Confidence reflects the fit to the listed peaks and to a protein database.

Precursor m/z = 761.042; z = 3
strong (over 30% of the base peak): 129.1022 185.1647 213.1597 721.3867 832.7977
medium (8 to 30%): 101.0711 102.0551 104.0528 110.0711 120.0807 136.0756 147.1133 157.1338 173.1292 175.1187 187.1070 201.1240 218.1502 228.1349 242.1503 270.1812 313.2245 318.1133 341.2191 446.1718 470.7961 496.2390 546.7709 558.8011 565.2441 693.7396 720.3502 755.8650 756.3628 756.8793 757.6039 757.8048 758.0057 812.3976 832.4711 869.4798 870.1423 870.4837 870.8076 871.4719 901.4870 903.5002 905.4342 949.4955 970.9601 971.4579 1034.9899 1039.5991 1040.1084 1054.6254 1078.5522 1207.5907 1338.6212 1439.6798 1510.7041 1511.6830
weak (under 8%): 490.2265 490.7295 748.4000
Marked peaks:
* 147.1133 = y1 +K
* 218.1502 = y2 +A
* 496.2390 = y4 +YD
* 721.3867 = y6 +PK
* 949.4955 = y8 +DL
* 1078.5522 = y9 +E
* 1207.5907 = y10 +E
* 1338.6212 = y11 +M
* 1439.6798 = y12 +T
* 720.3502 = y12²⁺
* 1510.7041 = y13 +A
* 755.8650 = y13²⁺
* 812.3976 = y14²⁺ +L
* 905.4342 = y16²⁺ +GE
* 970.9601 = y17²⁺ +M
* 1034.9899 = y19²⁺ +GA
* 213.1597 = b2 +LV
* 270.1812 = b3 +G
* 341.2191 = b4 +A
* 129.1022 = y1-H2O
* 201.1240 = y2-NH3
* 185.1647 = a2
* 313.2245 = a4
* 228.1349 = internal VGA
* 318.1133 = internal MGE
* 102.0551 = E immonium
* 104.0528 = M immonium
* 136.0756 = Y immonium
* 756.3628 = y13²⁺+i
* 971.4579 = y17²⁺+i
Putative peptide: LVGAMGELATMEEDLPKYDAK
Conf.: 99%
PTMs: none
Theoretical neutral mass: 2280.1018 Da
Intensity explained: 57%
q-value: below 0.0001
Neutral mass: 2280.104 Da

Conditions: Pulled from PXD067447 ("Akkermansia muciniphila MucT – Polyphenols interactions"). Organism(s): Akkermansia muciniphila ATCC BAA-835. Proteolysis was carried out with trypsin. Fragmentation: HCD; instrument: Orbitrap Exploris 480.